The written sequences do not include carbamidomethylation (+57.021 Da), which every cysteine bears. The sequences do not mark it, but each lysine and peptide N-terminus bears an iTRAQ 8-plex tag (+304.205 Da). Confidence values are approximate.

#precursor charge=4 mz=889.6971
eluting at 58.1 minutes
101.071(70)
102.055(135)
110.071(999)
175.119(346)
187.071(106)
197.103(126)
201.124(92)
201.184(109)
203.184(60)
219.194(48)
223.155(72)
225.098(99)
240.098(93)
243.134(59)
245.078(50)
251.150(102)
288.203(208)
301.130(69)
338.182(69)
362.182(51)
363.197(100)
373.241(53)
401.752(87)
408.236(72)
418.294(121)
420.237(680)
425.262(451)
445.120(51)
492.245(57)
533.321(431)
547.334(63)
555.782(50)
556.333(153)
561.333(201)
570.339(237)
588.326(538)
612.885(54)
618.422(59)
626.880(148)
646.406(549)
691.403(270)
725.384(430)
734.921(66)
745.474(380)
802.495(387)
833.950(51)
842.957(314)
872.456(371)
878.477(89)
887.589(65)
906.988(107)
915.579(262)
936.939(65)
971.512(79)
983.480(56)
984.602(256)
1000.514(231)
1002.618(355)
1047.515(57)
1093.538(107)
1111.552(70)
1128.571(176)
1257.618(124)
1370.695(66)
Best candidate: DILVGLSHLESTDAGEEDLEQQFHYHLR 99%
Modifications: only the fixed ones
Mass error: +0.2 ppm
Cleavages seen: 25 of 27
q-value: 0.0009
Source protein: Mid1-interacting protein 1 (Mid1ip1, Q6P7D5)
Residues: 125-152
Stretches of unproven order: T12-D13, E17-D18
Fragment ions:
Imm-Q: 101.071
Imm-E: 102.055
Imm-H: 110.071
y1: 175.119
int(DA): 187.071
int(SH-28): 197.103
int(LS): 201.124
int(HL-28): 223.155
int(SH): 225.098
int(LE): 243.134
int(ED): 245.078
int(HL): 251.150
y2: 288.203
int(HY): 301.130
int(LSH): 338.182
y5^2: 363.197
y3-17: 408.236
b1: 420.237
y3: 425.262
y7-17^2: 492.245
b2: 533.321
b8-18^2: 561.333
b8^2: 570.339
y4: 588.326
a3: 618.422
b9^2: 626.880
b3: 646.406
b10^2: 691.403
y5: 725.384
b11^2: 734.921
b4: 745.474
b5: 802.495
b13-18^2: 833.950
b13^2: 842.957
y6: 872.456
b14^2: 878.477
a6: 887.589
b15^2: 906.988
b6: 915.579
b16^2: 971.512
y7-17: 983.480
b7-18: 984.602
y7: 1000.514
b7: 1002.618
b18^2: 1093.538
y8-17: 1111.552
y8: 1128.571
y9: 1257.618
y10: 1370.695

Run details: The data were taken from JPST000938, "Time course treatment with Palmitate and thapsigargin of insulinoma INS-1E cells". The sample was prepared from Rattus rattus. Experimental condition: material: INS-1E insulinoma cells; strain: INS-1E. Digestion was done with trypsin. Precursors were fragmented using HCD; instrument: LTQ Orbitrap Velos.